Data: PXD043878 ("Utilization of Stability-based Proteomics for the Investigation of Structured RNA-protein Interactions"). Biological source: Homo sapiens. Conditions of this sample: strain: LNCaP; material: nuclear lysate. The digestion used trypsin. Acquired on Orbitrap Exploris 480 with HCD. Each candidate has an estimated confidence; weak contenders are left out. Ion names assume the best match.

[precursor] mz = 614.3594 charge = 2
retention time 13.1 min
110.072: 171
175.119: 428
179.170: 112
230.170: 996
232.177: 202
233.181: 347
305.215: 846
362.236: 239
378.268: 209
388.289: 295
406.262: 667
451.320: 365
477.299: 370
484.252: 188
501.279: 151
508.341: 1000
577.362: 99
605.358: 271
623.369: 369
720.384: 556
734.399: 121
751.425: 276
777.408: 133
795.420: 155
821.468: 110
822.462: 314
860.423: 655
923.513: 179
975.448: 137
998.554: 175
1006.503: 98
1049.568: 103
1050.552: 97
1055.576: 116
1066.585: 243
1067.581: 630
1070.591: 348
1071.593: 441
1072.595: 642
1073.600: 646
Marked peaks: 451.320 y1, 508.341 y2, 751.425 y5, 822.462 y6, 406.262 b1, 477.299 b2, 720.384 b5, 777.408 b6, 734.399 y5-NH3, 378.268 a1, 605.358 precursor-H2O^2, 305.215 intact tag
Call: [+304.2071]-TAEGGGK[+304.2071]
Match probability: 0.25
Also possible: [+304.2071]-ATEGGGK[+304.2071] - 0.20; [+304.2071]-AASGEGK[+304.2071] - 0.20